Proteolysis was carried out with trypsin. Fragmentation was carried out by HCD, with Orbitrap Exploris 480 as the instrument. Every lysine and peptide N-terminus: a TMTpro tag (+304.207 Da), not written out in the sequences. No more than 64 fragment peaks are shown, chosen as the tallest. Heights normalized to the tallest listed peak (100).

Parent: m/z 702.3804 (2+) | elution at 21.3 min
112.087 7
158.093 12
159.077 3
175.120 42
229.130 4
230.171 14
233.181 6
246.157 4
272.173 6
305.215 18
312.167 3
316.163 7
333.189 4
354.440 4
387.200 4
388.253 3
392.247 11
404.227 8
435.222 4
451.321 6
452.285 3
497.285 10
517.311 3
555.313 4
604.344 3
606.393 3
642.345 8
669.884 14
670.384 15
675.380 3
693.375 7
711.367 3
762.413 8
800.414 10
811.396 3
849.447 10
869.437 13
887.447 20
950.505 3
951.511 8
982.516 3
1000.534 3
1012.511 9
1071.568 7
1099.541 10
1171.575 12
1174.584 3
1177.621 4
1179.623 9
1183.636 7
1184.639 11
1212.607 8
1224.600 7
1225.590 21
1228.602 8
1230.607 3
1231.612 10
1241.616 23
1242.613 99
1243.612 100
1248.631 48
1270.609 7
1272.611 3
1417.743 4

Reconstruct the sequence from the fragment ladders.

The precursor sits at m/z 702.3804 with charge 2+, so the neutral mass is 1402.746 Da.

From a start of water plus a proton (19.018), the y ions read from the C-terminal end:
y1 175.120: +156.102 = R
y2 246.157: +71.037 = A
y3 333.189: +87.032 = S
y4 404.227: +71.038 = A
y5 517.311: +113.084 = L/I
y6 604.344: +87.033 = S
y7 675.380: +71.036 = A
y8 762.413: +87.033 = S
y9 849.447: +87.034 = S
y10 1012.511: +163.064 = Y
Delta (MH+ - last y): 391.24 = S with the terminal +304.21

In the b series, reading runs from the N-terminus and begins at a proton (1.007):
b1 392.247: +391.240 = S with the terminal +304.21
b2 555.313: +163.066 = Y
b3 642.345: +87.032 = S
b5 800.414: +158.069 = tentatively A + S, or G + T, order unknown
b6 887.447: +87.033 = S
b7 1000.534: +113.087 = L/I
b8 1071.568: +71.034 = A
The gap from the last b ion to the whole peptide (MH+, less water) is 314.17, which corresponds to unidentified residues

The matched sequence, SYSSASLASAR, has a theoretical mass of 1402.738 Da. The mass differences alone cannot distinguish L from I.

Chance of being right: 99%
Annotated peaks: {"112.09": "immonium R-NH3", "158.09": "y1-NH3", "175.12": "y1", "229.13": "y2-NH3", "246.16": "y2", "305.22": "tag ion", "316.16": "y3-NH3", "333.19": "y3", "387.20": "y4-NH3", "392.25": "b1", "404.23": "y4", "517.31": "y5", "555.31": "b2", "604.34": "y6", "642.35": "b3", "675.38": "y7", "693.38": "prec-H2O++", "711.37": "b4-H2O", "762.41": "y8", "800.41": "b5", "849.45": "y9", "869.44": "b6-H2O", "887.45": "b6", "982.52": "b7-H2O", "1000.53": "b7", "1012.51": "y10", "1071.57": "b8"}